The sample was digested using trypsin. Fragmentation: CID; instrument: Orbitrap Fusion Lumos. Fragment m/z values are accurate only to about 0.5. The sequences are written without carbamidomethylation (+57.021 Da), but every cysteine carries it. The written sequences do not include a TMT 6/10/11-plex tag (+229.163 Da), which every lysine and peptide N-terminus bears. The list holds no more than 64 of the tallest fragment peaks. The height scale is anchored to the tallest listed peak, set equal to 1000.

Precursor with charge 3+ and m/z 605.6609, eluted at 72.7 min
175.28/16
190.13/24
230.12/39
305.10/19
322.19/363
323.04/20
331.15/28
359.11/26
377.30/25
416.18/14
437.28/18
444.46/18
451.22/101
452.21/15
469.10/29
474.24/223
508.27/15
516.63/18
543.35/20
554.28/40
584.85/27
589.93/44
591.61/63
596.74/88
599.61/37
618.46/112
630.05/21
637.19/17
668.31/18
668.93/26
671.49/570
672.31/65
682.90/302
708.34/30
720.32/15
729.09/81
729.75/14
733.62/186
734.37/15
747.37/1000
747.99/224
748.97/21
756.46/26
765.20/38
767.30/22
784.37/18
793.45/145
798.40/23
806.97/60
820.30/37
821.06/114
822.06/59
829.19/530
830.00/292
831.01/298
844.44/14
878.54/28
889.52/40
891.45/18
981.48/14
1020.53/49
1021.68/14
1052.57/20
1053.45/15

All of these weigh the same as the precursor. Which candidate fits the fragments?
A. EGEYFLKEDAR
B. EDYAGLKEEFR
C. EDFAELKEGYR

Chosen: B (EDYAGLKEEFR). How many b and y ions does each candidate match? 7 for A, 18 for B and 6 for C.

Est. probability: 0.99
Fragment assignments: y2 322.19; y3 451.22; y7^2 554.28; y8^2 589.93; y9^2 671.49; y10^2 729.09; b1 359.11; b2 474.24; b4 708.34; b5 765.20; b6 878.54; b7^2 618.46; b8^2 682.90; b9^2 747.37; b10^2 821.06; a1 331.15; y3 13C 452.21